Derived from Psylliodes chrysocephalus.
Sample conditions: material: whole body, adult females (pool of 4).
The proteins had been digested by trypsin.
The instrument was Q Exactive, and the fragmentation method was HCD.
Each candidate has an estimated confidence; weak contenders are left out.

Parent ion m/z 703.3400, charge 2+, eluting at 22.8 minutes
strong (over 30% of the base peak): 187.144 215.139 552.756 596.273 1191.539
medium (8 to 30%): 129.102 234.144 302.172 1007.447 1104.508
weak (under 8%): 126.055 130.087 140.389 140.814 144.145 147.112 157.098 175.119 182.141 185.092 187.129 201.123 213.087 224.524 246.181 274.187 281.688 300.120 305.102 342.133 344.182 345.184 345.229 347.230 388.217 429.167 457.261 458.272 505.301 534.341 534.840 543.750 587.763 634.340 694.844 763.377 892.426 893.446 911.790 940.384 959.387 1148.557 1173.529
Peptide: TISPDEEEGTLSK
Confidence: 99%
Elemental formula: C58H96N14O26; Intensity explained: 87%; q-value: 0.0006; Protein's organism: Psylliodes chrysocephalus; Precursor neutral mass: 1404.665 Da; Residues whose order the peaks leave open: T1-I2, G9-T10
Fragment annotation: 187.144 a2, 215.139 b2, 1191.539 y11, 596.273 y11²⁺, 552.756 y10²⁺, 1104.508 y10, 302.172 b3, 1007.447 y9, 234.144 y2, 129.102 y1-H2O, 763.377 y7, 505.301 y5, 892.426 y8, 185.092 int. SP, 634.340 y6, 147.112 y1, 543.750 y10-H2O²⁺, 213.087 int. PD, 201.123 int. IS, 157.098 int. SP-CO, 587.763 y11-NH3²⁺, 342.133 int. PDE, 130.087 y1-NH3, 300.120 int. SPD, 940.384 b9-H2O, 347.230 y3, 1173.529 y11-H2O